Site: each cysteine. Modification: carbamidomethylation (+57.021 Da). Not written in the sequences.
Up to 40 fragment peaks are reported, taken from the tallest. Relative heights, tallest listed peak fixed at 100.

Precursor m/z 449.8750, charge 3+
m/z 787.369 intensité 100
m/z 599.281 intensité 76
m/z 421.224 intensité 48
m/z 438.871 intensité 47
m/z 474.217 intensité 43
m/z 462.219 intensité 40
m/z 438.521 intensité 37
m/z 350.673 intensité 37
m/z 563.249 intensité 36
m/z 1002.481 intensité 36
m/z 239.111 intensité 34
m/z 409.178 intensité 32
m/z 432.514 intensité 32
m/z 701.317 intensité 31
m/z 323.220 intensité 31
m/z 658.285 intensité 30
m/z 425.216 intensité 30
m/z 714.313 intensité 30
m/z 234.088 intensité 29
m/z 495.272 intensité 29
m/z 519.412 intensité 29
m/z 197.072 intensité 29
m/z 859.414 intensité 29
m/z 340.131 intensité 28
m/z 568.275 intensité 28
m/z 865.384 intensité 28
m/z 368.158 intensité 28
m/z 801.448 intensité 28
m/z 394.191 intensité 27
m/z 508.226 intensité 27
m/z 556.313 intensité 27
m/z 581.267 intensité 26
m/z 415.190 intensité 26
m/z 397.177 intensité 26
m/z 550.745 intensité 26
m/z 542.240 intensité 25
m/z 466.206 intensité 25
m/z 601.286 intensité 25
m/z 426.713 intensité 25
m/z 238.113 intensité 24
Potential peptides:
  WCTISTHEAN(+0.98)K | moderate
Neutral mass: 1346.603 Da
Fragment ions: 462.22 is y4+, 599.28 is y5+, 350.67 is y6++, 787.37 is y7+, 394.19 is y7++, 581.27 is y10++, 508.23 is b8++, 368.16 is internal-THE

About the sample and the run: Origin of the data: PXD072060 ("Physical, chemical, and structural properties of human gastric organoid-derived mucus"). The study's record names Homo sapiens and Sus scrofa domesticus. The sample: material: bioengineered gastric mucus (organoid air-liquid interface monolayer); strain: gastric organoid. The protein sample was treated with trypsin for digestion. Acquisition was done on Bruker Daltonics timsTOF series.